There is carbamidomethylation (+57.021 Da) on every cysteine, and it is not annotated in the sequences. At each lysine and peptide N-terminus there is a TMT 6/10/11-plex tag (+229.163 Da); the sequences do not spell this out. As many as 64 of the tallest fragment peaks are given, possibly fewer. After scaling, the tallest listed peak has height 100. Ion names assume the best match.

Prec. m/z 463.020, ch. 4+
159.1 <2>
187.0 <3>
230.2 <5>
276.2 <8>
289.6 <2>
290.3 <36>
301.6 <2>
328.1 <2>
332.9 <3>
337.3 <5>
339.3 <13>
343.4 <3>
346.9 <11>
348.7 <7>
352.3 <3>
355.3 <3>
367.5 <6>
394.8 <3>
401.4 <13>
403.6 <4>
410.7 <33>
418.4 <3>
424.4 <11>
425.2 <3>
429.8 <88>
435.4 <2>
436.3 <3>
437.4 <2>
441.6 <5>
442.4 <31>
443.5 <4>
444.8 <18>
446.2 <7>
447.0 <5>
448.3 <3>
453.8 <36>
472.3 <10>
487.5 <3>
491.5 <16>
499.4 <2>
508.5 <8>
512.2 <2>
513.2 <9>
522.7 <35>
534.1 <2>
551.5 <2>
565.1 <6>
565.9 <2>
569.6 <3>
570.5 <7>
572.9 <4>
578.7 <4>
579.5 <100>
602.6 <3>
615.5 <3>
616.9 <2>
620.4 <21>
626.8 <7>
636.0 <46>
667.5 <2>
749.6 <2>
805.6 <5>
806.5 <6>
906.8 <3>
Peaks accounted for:
mz,ion
290.3,b3++
343.4,b1
346.9,b4++
410.7,b9+++
424.4,b2-H2O or y9+++
442.4,b2
443.5,b2 isotope
444.8,b6-H2O++
453.8,b6++ or b10+++
472.3,y6++
491.5,y2
522.7,b7++ or y7++
579.5,b3 or y8++
615.5,b9++
620.4,y3
636.0,y9++
749.6,y4
805.6,b5
806.5,y5
906.8,b6
Likeliest peptide: LVHIITHGEEKD
Confidence: 0.99
Competing matches: none
Molecular formula: C77[13C]8H139N19[15N]2O24
Neutral mass: 1848.051 Da
Peptide ends: one end was not made by the enzyme
Order not fixed by the main ion series: K11-D12

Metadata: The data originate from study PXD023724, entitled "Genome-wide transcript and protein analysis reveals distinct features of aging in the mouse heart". Taxon: Mus musculus. The sample: strain: Diversity Outbred; material: heart; mixed in run: 10 mice of ages 6, 12 and 18 months, both sexes. The proteins underwent trypsin digestion. Peptides were fragmented with CID and the spectra were recorded on Orbitrap Fusion. Low-resolution MS/MS; allow 0.5 m/z on fragment masses.